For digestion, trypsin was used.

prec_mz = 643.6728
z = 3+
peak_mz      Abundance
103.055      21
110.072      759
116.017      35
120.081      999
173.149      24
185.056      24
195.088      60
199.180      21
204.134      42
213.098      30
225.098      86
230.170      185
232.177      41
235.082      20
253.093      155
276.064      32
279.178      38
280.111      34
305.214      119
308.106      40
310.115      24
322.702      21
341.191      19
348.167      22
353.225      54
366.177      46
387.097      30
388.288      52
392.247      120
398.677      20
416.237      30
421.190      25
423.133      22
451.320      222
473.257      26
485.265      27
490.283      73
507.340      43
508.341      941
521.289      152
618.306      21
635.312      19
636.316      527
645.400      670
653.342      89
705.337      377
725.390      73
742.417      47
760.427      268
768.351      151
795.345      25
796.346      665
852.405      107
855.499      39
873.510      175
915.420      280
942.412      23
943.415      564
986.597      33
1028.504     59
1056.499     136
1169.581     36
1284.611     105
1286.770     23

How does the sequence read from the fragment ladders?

The precursor, m/z 643.6728 with charge state 3+, has neutral mass 1927.997 Da.

y ions, from the C-terminus, starting at water plus a proton (19.018):
y1 451.320: +432.302 = K(+304.21)
y2 508.341: +57.021 = G
y3 645.400: +137.059 = H
y4 760.427: +115.027 = D
y5 873.510: +113.083 = L/I
y6 986.597: +113.087 = L/I
Final y -> MH+: 942.41 = a stretch of undetermined residues

b series, read from the N-terminus, beginning at a proton (1.007):
b1 392.247: +391.240 = S with the terminal +304.21
b2 521.289: +129.042 = E
b3 636.316: +115.027 = D
b4 796.346: +160.030 = C(+57.02)
b5 943.415: +147.069 = F
b6 1056.499: +113.084 = L/I
b7 1169.581: +113.082 = L/I
b8 1284.611: +115.030 = D
Step from the last b ion to MH+ less water: 626.38 = a stretch of undetermined residues

The matching sequence is (+304.21)-SEDC(+57.02)FILDHGK(+304.21), which has a calculated mass of 1927.996 Da. Caveat: nothing in these steps tells L from I.

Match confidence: confident, 99%
Peak identities: y1 +K(+304.21) = 451.320; y2 +G = 508.341; y3 +H = 645.400; y4 +D = 760.427; y5 +L = 873.510; y6 +I = 986.597; b1 +(+304.21)-S = 392.247; b2 +E = 521.289; b3 +D = 636.316; b4 +C(+57.02) = 796.346; b5 +F = 943.415; b6 +I = 1056.499; b7 +L = 1169.581; b8 +D = 1284.611; y4-H2O = 742.417; y5-H2O = 855.499; b3-H2O = 618.306; a4 = 768.351; a5 = 915.420; a6 = 1028.504; int HG = 195.088; int DH-CO = 225.098; int DH = 253.093; int DC(+57.02) = 276.064; int C(+57.02)F-CO = 280.111; int C(+57.02)F = 308.106; int DHG = 310.115; int LDH = 366.177; int C(+57.02)FI = 421.190; int DC(+57.02)F = 423.133; imm. H = 110.072; imm. F = 120.081; intact tag = 305.214